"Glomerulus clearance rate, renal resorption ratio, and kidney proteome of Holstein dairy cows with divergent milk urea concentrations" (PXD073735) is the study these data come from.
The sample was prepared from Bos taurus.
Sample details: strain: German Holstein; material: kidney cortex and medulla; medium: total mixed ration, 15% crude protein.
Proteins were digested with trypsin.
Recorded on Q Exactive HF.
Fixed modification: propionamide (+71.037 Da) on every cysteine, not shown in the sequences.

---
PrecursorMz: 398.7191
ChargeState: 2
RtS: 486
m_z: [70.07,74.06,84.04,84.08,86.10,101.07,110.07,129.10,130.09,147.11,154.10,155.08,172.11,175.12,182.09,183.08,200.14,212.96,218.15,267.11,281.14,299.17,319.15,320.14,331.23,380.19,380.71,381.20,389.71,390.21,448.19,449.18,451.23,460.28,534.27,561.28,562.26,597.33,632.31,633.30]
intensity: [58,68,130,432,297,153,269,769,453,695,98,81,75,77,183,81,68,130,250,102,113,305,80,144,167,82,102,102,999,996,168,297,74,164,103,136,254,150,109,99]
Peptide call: QAHELAK
Est. probability: 0.99
Alternative assignments: none found
Modified residues: none
Mass error: -0.3 ppm
Intensity explained: 91%
Cleavages seen: 5 of 6
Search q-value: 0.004
Organism: Bos taurus
Stretches of unproven order: Q1-A2
Peak labels: 389.71 = p-H2O++, 390.21 = p-NH3++, 129.10 = y_1-H2O+, 147.11 = y_1+, 130.09 = y_1-NH3+, 84.08 = immonium K-NH3, 299.17 = y_5++, 86.10 = immonium L/I, 449.18 = b_4-NH3+, 110.07 = immonium H, 562.26 = b_5-NH3+, 218.15 = y_2+, 182.09 = b_2-H2O+, 448.19 = b_4-H2O+, 331.23 = y_3+, 460.28 = y_4+, 101.07 = a_1+, 597.33 = y_5+, 320.14 = b_3-NH3+, 561.28 = b_5-H2O+, 84.04 = immonium E-H2O, 281.14 = b_5-H2O++, 632.31 = b_6-H2O+, 267.11 = HE internal, 633.30 = b_6-NH3+, 380.19 = HEL internal, 183.08 = b_2-NH3+, 319.15 = b_3-H2O+, 172.11 = a_2+, 451.23 = AHEL internal, 200.14 = y_2-H2O+